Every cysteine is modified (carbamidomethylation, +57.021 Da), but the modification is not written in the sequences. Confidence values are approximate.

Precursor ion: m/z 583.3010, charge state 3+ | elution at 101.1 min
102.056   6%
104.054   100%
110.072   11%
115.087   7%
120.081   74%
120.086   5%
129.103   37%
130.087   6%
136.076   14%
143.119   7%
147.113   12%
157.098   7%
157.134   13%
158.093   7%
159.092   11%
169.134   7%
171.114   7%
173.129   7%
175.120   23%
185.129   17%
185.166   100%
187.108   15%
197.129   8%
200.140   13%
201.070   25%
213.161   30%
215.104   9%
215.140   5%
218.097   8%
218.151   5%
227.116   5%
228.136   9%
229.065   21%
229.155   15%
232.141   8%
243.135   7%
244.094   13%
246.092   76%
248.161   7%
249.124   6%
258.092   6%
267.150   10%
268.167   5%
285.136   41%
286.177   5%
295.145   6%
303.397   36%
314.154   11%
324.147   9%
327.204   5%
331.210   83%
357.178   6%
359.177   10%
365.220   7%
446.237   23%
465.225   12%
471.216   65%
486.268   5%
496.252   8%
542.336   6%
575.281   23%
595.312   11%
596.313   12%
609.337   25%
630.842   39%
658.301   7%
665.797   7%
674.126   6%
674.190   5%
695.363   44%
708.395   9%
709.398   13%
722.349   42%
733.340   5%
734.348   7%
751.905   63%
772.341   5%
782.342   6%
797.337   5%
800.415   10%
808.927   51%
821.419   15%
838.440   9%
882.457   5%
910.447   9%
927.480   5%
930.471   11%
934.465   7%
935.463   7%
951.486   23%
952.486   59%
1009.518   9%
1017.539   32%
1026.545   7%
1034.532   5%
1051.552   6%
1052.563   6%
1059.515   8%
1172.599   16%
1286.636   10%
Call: MNLESRPVVFEDVGR
Estimated confidence: almost certain, 99%
Chemical formula: C75H122N22O24S
Share of listed intensity explained: 52%
Cleavages seen: 12 of 14
Source protein: Mitochondrial-processing peptidase subunit alpha (Mppa, Q7K3W2)
Position in protein: 467-481
Organism: Drosophila melanogaster
Specificity: one end was not made by the enzyme
Residues whose order the peaks leave open: S5-R6, P7-V8
Assigned peaks:
- 102.06: immonium E
- 104.05: immonium M
- 120.08: immonium F
- 129.10: VG-CO internal
- 157.10: VG internal
- 158.09: y1-NH3
- 169.13: PV-CO internal
- 175.12: y1
- 187.11: DV-CO internal
- 197.13: PV internal
- 200.14: NL-CO internal
- 215.10: DV internal
- 215.14: LE-CO internal
- 218.10: a2
- 228.14: NL internal
- 229.07: b2-NH3
- 232.14: y2
- 243.14: LE internal
- 246.09: b2
- 331.21: y3
- 357.18: b6-H2O++
- 359.18: b3
- 446.24: y4
- 486.27: LESR internal
- 575.28: y5
- 630.84: y11++
- 695.36: y12++
- 722.35: y6
- 751.91: y13++
- 800.42: y14-NH3++
- 808.93: y14++
- 821.42: y7
- 910.45: b8-NH3
- 927.48: b8
- 1009.52: b9-NH3
- 1017.54: y9
- 1026.55: b9

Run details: Material from Drosophila melanogaster was analysed. Enzyme: trypsin. The data were collected using HCD fragmentation.